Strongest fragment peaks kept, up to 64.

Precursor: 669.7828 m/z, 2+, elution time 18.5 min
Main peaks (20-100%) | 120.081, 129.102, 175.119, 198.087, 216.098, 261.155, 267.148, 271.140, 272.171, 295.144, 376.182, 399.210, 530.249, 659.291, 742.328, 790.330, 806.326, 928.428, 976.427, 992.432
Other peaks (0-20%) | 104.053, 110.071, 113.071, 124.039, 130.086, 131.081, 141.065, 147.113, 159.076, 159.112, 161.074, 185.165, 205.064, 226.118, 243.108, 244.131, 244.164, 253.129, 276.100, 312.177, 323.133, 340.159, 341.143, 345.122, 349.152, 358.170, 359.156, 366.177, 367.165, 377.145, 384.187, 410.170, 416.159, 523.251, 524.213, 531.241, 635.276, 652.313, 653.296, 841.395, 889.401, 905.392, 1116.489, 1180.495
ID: GTGMSVM(+15.99)EMSHR
How sure: 0.75
Not ruled out: GTGM(+15.99)SVMEMSHR 0.25
These differ only in where the modification sits.
Annotated peaks (top candidate): {"immonium M": 104.053, "immonium H": 110.071, "a2": 131.081, "b2-H2O": 141.065, "b2": 159.076, "y1": 175.119, "b3-H2O": 198.087, "b3": 216.098, "internal-GMS": 276.100, "y2": 312.177, "y3": 399.210, "b5-H2O": 416.159, "y4": 530.249, "y5": 659.291, "y6-CH4SO": 742.328, "y6": 806.326, "y7-CH4SO": 841.395, "y7": 905.392, "y8-CH4SO": 928.428, "y8": 992.432, "y10-CH4SO": 1116.489, "y10": 1180.495}

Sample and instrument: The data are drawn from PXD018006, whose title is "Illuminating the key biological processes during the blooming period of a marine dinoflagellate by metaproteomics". Biological source: Prorocentrum donghaiense. The proteins were cleaved with trypsin. Fragment spectra were generated by HCD and measured on Q Exactive HF.